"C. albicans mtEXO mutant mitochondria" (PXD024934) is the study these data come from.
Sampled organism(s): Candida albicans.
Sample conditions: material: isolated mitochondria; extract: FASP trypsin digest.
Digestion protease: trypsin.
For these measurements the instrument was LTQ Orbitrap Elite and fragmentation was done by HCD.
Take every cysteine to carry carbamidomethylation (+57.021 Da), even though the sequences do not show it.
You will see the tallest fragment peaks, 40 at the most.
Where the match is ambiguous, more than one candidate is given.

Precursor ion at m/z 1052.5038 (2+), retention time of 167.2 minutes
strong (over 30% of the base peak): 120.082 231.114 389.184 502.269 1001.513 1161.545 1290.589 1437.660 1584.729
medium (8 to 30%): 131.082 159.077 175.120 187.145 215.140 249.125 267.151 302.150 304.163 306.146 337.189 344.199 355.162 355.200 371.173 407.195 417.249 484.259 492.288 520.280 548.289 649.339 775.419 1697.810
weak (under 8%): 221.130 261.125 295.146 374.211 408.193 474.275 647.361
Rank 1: SAFTLFFECPEQVMLER [0.99]
Precursor error: +5.9 ppm
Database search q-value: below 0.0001
Order taken from the database: S1-A2, P10-E11
Peak identities: 175.120: y1 | 304.163: y2 | 417.249: y3 | 548.289: y4 | 647.361: y5 | 775.419: y6 | 1001.513: y8 | 1161.545: y9 | 1290.589: y10 | 1437.660: y11 | 1584.729: y12 | 1697.810: y13 | 159.077: b2 | 306.146: b3 | 407.195: b4 | 520.280: b5 | 389.184: b4-H2O | 502.269: b5-H2O | 649.339: b6-H2O | 131.082: a2 | 492.288: a5 | 187.145: TL-CO internal | 215.140: TL internal | 221.130: FT-CO internal | 231.114: FT-H2O internal | 249.125: FT internal | 267.151: FF-CO internal | 295.146: FF internal | 344.199: VML internal | 355.162: PEQ internal | 120.082: immonium F